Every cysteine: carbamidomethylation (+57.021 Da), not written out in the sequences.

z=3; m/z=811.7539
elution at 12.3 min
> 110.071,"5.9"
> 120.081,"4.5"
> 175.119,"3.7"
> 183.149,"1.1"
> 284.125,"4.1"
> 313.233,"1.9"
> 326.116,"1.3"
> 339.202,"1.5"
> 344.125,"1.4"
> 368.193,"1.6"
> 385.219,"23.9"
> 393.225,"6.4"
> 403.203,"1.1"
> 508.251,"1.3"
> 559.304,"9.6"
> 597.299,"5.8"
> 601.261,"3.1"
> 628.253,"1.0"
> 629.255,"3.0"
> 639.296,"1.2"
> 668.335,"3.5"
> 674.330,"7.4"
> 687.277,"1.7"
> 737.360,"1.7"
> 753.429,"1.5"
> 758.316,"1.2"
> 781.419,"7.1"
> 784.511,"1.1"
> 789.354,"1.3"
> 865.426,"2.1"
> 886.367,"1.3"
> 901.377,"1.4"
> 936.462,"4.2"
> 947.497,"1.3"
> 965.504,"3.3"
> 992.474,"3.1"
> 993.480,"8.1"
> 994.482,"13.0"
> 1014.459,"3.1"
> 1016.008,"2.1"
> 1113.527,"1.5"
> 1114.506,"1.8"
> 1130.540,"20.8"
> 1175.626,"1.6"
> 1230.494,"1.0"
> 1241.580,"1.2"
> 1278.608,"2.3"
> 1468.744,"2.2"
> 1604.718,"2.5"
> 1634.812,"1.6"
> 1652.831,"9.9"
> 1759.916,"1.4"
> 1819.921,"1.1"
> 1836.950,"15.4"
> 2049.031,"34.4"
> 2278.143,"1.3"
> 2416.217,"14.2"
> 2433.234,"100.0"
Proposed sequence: RLDPDAIPSPIQVIEDDRNNR
Certainty: low
Other contenders: RIDPDAIPSPIQVIEDDRNNR [low]
Measured neutral mass: 2432.240 Da
Interpreted peaks for the first candidate: 175.119 = y(1); 284.125 = internal PDA; 339.202 = internal PIQ; 368.193 = b(3)-17; 385.219 = b(3); 403.203 = y(3); 559.304 = y(4); 597.299 = b(5); 668.335 = b(6); 674.330 = y(5); 781.419 = b(7); 789.354 = y(6); 901.377 = y(7)-17; 947.497 = b(9)-18; 965.504 = b(9); 1014.459 = y(8)-17; 1016.008 = y(18)-18^2; 1113.527 = y(9)-17; 1130.540 = y(9); 1241.580 = y(10)-17; 1468.744 = y(12); 1634.812 = y(14)-18; 1652.831 = y(14); 1759.916 = b(16); 1819.921 = y(16)-17; 1836.950 = y(16); 2049.031 = y(18); 2433.234 = parent

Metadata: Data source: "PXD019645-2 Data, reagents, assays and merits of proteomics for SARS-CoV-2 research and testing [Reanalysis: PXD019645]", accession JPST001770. Enzyme: trypsin. The measurements were made on Orbitrap Fusion Lumos.